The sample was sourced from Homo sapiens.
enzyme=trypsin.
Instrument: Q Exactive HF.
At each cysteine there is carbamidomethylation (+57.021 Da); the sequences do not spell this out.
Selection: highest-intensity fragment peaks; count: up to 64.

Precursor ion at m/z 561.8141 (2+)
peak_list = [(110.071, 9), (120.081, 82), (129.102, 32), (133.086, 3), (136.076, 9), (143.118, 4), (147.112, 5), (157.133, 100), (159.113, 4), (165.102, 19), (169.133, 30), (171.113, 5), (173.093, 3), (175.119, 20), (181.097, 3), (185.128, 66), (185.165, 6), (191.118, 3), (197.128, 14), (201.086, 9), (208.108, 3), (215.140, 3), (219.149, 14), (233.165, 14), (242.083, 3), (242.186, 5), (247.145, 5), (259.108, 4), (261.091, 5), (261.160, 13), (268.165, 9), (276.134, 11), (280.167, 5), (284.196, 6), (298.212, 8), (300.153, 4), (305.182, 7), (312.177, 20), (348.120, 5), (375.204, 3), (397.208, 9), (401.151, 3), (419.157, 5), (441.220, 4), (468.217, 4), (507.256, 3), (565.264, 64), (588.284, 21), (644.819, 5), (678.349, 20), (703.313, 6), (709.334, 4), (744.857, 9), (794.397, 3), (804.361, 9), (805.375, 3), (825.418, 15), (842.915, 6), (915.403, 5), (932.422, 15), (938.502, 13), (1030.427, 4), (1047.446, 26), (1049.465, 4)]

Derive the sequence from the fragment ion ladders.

The precursor has m/z 561.8141 and charge 2+, which gives a neutral mass of 1121.614 Da.

Reading the y ions from the C-terminus, with water plus a proton (19.018) as the start:
y1 147.112: +128.094 = K
y3 305.182: +158.070 = perhaps A + S, or G + T (order unknown)
y4 468.217: +163.035 = M(+31.99)
y5 565.264: +97.047 = P
y6 678.349: +113.085 = L/I
y7 825.418: +147.069 = F
y8 938.502: +113.084 = L/I
From the last y ion up to MH+: 184.12 = perhaps A + L/I (order unknown)

b ions in order from the N-terminus, measured from a proton (1.007):
b2 185.128: +184.121 = perhaps A + L/I (order unknown)
b3 298.212: +113.084 = L/I

Together the steps give [184.121 Da]LFLPM(diox)[158.070 Da]K, with each open stretch written as its mass. L = Leu or Ile.

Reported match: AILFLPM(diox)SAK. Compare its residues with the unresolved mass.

The gap of 184.121 is AI, calculated 184.121.
The gap of 158.070 is SA, calculated 158.069.
Peptide mass: 1121.615 Da (calculated).

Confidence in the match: 90%
Peak annotations: Imm-F = 120.081; y1-H2O = 129.102; y1 = 147.112; a2 = 157.133; b2 = 185.128; internal-LF-CO = 233.165; internal-PM(diox) = 261.091; internal-LF = 261.160; b3 = 298.212; y3 = 305.182; internal-PM(diox)S = 348.120; internal-PM(diox)SA = 419.157; y4 = 468.217; y5 = 565.264; y6 = 678.349; y7 = 825.418; y8 = 938.502